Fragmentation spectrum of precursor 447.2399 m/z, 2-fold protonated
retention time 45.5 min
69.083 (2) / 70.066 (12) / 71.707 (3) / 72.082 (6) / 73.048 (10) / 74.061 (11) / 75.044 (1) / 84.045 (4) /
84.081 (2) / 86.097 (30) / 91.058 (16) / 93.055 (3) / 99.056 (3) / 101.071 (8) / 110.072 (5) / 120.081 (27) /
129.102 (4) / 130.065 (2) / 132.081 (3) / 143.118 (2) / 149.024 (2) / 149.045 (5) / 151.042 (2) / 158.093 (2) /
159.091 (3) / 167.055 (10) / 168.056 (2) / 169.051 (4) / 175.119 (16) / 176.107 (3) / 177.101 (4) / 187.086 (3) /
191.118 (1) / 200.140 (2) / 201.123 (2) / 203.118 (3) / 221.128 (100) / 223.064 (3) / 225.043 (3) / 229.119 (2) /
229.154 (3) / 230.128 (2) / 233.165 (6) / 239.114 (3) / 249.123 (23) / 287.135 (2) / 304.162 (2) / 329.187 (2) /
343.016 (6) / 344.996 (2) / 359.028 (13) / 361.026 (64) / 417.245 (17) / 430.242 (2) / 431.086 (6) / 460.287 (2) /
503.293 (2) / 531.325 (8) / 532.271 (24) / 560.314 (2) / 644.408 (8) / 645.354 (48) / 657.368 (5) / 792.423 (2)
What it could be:
1. TFIDIER | 0.99
Modifications: none
Precursor mass error: -0.2 ppm
Share of listed intensity explained: 54%
Cleavages seen: 6 of 6
Organism: Paracoccus denitrificans
Neutral mass: 892.465 Da
Order not fixed by the main ion series: none
Peak identities:
74.061  a1
84.045  imm E-H2O
86.097  imm L/I
120.081  imm F
158.093  y1-NH3
175.119  y1
201.123  ID-CO internal
221.128  a2
229.119  ID internal
249.123  b2
287.135  y2-NH3
304.162  y2
417.245  y3
532.271  y4
645.354  y5
792.423  y6

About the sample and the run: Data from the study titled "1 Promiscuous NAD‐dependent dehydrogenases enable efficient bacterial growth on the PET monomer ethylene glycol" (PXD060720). Biological source: Paracoccus denitrificans SD1. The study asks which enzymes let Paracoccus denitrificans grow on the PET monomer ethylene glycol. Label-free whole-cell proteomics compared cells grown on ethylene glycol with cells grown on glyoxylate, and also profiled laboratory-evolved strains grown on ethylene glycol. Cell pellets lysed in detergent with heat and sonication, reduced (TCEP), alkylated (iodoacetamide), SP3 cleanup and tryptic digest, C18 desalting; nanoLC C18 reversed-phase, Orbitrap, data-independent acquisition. Sample details: material: cells. Protein cleavage by trypsin. Instrument and fragmentation method: Orbitrap Exploris 480, HCD.